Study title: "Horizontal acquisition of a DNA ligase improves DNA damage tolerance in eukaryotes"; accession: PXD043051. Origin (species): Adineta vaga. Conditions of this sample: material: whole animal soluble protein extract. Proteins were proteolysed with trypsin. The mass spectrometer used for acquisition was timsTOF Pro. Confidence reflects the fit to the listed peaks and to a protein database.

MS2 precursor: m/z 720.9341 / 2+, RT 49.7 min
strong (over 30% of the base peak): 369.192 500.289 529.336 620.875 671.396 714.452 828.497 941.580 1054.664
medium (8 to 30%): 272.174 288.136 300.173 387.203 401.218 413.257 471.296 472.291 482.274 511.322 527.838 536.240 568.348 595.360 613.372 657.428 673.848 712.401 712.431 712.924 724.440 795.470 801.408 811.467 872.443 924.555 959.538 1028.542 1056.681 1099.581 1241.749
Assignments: int WL-CO = 272.174, int TW = 288.136, int WL = 300.173, b3-H2O = 369.192, b3 = 387.203, int TWL = 401.218, int WLL = 413.257, y9^2 = 471.296, a4 = 472.291, b4-H2O = 482.274, b4 = 500.289, y5-H2O = 511.322, y10^2 = 527.838, y5 = 529.336, b5-H2O = 595.360, b5 = 613.372, y11^2 = 620.875, y6 = 657.428, y12^2 = 671.396, y7 = 714.452, y8-NH3 = 811.467, y8 = 828.497, y9-NH3 = 924.555, y9 = 941.580, y10 = 1054.664
Call: VTWLLNGKPLTAK (confident, 99%)
Molecular formula: C68H113N17O17
Monoisotopic mass: 1439.8500 Da
Mass error: +2.5 ppm
Bonds covered: 8 of 12
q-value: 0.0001